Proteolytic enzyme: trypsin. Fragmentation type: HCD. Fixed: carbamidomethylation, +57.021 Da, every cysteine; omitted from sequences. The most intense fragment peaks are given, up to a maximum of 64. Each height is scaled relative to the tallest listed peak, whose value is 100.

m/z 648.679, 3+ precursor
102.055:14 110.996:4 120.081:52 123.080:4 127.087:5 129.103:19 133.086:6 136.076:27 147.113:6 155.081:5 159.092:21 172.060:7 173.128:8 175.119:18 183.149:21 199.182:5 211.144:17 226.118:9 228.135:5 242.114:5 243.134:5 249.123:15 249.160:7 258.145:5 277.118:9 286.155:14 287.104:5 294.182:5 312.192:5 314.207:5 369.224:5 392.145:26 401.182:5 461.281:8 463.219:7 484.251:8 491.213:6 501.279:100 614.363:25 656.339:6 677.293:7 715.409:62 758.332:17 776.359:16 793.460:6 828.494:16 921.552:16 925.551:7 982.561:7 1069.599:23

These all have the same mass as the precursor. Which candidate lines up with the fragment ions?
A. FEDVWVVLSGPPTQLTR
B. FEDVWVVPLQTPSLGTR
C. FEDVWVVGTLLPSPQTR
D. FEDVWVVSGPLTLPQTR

D, which is FEDVWVVSGPLTLPQTR.

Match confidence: almost certain, 99%
Explained peaks: 102.055 imm(E), 120.081 imm(F), 127.087 internal-GP-28, 155.081 internal-GP, 159.092 imm(W), 175.119 y1, 183.149 internal-PL-28, 211.144 internal-PL, 226.118 internal-PQ, 242.114 internal-SGP, 249.123 a2, 277.118 b2, 286.155 internal-VW, 294.182 internal-PLT-18, 312.192 internal-PLT, 392.145 b3, 401.182 internal-DVW, 463.219 a4, 484.251 y4-17, 491.213 b4, 501.279 y4, 614.363 y5, 677.293 b5, 715.409 y6, 776.359 b6, 828.494 y7, 925.551 y8, 982.561 y9, 1069.599 y10